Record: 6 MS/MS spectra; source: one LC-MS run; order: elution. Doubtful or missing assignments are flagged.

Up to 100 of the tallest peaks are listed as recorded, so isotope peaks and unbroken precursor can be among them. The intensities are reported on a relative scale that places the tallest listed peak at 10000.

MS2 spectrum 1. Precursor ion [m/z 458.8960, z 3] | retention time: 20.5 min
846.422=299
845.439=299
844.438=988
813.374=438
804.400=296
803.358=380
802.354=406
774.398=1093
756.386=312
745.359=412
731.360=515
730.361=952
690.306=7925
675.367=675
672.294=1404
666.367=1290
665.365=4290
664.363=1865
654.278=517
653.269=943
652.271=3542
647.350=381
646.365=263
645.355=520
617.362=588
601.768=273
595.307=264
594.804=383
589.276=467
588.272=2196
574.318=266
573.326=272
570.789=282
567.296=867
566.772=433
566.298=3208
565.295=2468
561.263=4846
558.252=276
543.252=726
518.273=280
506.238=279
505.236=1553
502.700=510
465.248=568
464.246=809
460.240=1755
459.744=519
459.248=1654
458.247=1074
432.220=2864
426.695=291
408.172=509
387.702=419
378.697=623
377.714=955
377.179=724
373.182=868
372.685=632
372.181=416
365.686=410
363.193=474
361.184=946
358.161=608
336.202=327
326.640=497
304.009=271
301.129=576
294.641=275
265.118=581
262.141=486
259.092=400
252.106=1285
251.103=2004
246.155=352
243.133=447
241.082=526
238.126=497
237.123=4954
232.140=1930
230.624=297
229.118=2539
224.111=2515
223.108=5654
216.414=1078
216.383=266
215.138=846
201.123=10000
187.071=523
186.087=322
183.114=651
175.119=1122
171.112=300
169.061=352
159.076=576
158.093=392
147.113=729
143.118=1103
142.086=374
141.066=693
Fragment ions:
147.113 y1
159.076 a2
169.061 b2-H2O
187.071 b2
230.624 y4^2
262.141 y2
358.161 b7^2
363.193 y3
365.686 y7-NH3^2
573.326 y5
594.804 y11^2
595.307 y11^2 iso1
730.361 y7-NH3
731.360 y7-NH3 iso1
802.354 b8
803.358 b8 iso1
844.438 y8
845.439 y8 iso1
Sequence: ADSEKPSSIPTDK
Certainty: 0.80

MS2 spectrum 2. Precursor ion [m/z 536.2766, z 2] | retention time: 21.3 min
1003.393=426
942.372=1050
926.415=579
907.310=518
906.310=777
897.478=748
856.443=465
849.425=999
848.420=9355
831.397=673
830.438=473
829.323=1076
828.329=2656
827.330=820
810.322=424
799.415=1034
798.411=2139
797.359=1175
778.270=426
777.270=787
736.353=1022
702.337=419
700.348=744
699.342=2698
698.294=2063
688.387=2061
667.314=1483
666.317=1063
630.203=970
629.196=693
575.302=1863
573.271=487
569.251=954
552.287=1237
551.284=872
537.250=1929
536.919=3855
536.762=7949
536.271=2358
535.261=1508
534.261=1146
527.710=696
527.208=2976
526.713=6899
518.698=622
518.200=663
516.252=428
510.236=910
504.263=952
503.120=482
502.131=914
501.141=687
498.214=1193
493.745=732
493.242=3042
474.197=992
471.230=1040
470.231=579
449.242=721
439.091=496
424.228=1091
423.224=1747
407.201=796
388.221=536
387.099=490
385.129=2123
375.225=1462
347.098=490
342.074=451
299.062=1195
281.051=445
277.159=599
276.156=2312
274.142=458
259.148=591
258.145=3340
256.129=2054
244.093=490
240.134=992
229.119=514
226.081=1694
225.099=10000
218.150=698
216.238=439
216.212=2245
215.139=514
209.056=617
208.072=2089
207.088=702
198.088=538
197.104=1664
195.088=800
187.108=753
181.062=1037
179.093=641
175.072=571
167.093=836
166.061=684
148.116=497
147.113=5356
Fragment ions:
147.113 y1
148.116 y1 iso1
175.072 b2
218.150 y2
256.129 b3-H2O
274.142 b3
449.242 y8^2
699.342 y6
700.348 y6 iso1
798.411 y7
799.415 y7 iso1
897.478 y8
Sequence: SSVVTQHDAK
Certainty: 0.75

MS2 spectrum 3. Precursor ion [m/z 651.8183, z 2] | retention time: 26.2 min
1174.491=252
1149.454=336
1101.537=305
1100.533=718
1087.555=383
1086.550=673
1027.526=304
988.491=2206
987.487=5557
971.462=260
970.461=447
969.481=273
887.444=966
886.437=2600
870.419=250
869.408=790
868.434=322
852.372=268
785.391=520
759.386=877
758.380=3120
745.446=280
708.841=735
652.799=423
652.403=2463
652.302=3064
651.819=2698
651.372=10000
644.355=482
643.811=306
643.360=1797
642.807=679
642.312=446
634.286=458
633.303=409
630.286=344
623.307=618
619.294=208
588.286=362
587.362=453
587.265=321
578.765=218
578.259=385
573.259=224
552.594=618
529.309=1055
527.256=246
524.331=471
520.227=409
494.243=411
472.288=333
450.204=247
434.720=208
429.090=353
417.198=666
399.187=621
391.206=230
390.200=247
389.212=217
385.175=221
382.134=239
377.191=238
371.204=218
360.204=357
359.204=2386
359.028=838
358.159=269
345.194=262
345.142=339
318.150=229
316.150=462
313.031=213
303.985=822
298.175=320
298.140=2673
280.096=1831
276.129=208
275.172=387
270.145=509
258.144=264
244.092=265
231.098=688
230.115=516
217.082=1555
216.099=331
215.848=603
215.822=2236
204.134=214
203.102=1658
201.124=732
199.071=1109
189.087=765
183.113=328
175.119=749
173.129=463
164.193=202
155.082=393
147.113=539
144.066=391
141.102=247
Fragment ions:
173.129 TV-CO internal
183.113 TV-H2O internal
189.087 a2
199.071 b2-H2O
201.124 TV internal
203.102 y2
216.099 QD-CO internal
217.082 b2
230.115 TQ internal
244.092 QD internal
298.140 b3-H2O
316.150 b3
345.142 TQD internal
359.204 y3
360.204 y3 iso1
399.187 b4-H2O
417.198 b4
434.720 y8-H2O^2
472.288 y4
494.243 y9^2
529.309 y5
642.807 p-H2O^2
651.819 p^2
758.380 y7
759.386 y7 iso1
868.434 y8-H2O
869.408 y8-NH3
870.419 y8-NH3 iso1
886.437 y8
887.444 y8 iso1
969.481 y9-H2O
970.461 y9-NH3
971.462 y9-NH3 iso1
987.487 y9
988.491 y9 iso1
1086.550 y10
1087.555 y10 iso1
1100.533 b10
1101.537 b10 iso1
Sequence: DTVTQDNGIRPS
Certainty: 0.99

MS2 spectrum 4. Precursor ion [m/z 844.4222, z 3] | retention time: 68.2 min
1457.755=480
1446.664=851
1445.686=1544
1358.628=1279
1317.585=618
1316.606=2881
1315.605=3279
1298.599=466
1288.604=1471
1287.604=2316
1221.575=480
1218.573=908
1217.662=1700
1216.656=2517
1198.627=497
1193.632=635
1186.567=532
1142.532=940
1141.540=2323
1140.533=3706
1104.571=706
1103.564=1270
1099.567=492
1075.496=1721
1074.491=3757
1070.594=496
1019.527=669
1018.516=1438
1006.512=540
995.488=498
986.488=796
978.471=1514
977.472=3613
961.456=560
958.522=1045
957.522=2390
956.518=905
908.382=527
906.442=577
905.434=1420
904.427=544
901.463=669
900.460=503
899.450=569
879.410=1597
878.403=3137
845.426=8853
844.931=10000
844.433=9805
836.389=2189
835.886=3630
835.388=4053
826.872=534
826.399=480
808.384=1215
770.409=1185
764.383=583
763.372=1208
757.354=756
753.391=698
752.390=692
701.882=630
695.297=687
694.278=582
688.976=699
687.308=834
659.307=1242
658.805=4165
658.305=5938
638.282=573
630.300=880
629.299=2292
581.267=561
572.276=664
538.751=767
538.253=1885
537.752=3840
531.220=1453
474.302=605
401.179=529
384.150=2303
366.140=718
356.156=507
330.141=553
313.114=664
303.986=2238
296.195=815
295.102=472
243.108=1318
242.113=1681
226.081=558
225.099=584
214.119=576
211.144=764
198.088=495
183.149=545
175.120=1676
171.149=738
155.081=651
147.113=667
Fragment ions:
171.149 a2
175.120 y1
242.113 P(ox)GA internal
296.195 b3
330.141 y3-NH3
537.752 y10^2
538.253 y10^2 iso1
538.751 y10^2 iso2
572.276 y5
581.267 y11^2
629.299 y6
630.300 y6 iso1
658.305 y13^2
658.805 y13^2 iso1
659.307 y13^2 iso2
757.354 y7
904.427 y8
961.456 y9
1074.491 y10
1075.496 y10 iso1
1103.564 b12
1104.571 b12 iso1
1198.627 b13-H2O
1216.656 b13
1217.662 b13 iso1
1218.573 y12
1298.599 y13-NH3
1315.605 y13
1316.606 y13 iso1
1457.755 b16
Sequence: VVPLP(ox)GPP(ox)GAEGLPGSP(ox)GFQGPQGDR
Certainty: 0.65

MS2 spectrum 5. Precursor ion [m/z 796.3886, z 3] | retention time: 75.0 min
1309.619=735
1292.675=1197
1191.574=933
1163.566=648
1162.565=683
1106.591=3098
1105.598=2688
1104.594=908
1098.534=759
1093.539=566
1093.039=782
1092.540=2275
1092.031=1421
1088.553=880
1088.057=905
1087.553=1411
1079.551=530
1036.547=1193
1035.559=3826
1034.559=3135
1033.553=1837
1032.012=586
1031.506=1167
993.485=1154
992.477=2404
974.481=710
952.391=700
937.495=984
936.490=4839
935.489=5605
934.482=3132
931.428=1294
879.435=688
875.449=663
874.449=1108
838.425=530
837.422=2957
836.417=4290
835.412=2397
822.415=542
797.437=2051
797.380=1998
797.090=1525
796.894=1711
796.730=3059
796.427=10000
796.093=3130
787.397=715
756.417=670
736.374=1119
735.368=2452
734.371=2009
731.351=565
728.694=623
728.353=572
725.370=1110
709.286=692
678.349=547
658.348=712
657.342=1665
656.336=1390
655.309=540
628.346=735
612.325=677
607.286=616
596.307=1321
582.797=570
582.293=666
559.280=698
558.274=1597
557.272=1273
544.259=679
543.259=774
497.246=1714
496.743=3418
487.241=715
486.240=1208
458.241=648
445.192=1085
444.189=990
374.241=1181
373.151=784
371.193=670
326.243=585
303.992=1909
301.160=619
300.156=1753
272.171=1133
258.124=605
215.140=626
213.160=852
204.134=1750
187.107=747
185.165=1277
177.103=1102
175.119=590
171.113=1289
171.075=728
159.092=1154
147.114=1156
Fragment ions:
175.119 y1
177.103 a2
272.171 y2
496.743 y10^2
497.246 y10^2 iso1
596.307 y6
655.309 y13^2
725.370 y7
728.353 y22^3
728.694 y22^3 iso1
731.351 y15-H2O^2
822.415 y8
879.435 y9
974.481 y10-H2O
992.477 y10
993.485 y10 iso1
1092.031 y22^2
1092.540 y22^2 iso1
1093.039 y22^2 iso2
1093.539 y22^2 iso3
1191.574 b12
1309.619 y13
Sequence: GFP(ox)GLEGHPGLP(ox)GFP(ox)GPEGPP(ox)GPR
Certainty: 0.20
Lower-ranked matches: GFPGLEGHP(ox)GLP(ox)GFP(ox)GPEGPP(ox)GPR (prob. 0.20)
The peaks do not settle the modification site.

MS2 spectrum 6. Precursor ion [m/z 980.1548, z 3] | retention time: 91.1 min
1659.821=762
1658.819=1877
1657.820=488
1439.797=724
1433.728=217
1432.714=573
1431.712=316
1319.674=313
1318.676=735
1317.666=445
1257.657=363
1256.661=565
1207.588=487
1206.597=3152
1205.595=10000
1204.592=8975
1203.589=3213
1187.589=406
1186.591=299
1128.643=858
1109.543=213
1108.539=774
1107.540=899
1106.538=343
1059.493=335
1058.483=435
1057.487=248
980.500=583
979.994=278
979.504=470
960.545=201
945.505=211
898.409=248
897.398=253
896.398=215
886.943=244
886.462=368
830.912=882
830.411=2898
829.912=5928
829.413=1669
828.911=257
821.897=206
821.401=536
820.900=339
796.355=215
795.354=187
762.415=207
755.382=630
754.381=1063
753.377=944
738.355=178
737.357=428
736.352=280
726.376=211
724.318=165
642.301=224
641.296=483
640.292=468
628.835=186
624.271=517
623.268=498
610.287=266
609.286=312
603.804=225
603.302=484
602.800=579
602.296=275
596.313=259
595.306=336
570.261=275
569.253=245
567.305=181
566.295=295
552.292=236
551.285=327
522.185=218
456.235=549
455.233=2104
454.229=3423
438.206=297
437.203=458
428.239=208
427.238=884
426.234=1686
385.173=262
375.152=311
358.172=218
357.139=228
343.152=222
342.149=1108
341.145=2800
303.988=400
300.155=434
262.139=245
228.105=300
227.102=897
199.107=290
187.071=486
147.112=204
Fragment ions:
147.112 y1
454.229 b8-H2O^2
566.295 b5
628.835 y11^2
762.415 b7
945.505 y8
1186.591 y20^2
1256.661 y11
1257.657 y11 iso1
Sequence: VSEHIPVYQQEENQPDVWTLLNGNK via the M+1 peak
Certainty: 0.45

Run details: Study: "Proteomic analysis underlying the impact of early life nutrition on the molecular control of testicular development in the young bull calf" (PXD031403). The sample derives from Bos taurus. Testis tissue homogenized, digested with PreOmics iST kit; label-free DDA on Q Exactive HF-X with M-Class UPLC, C18 column, 85 min gradient. Proteolysis: trypsin. The method of fragmentation was HCD.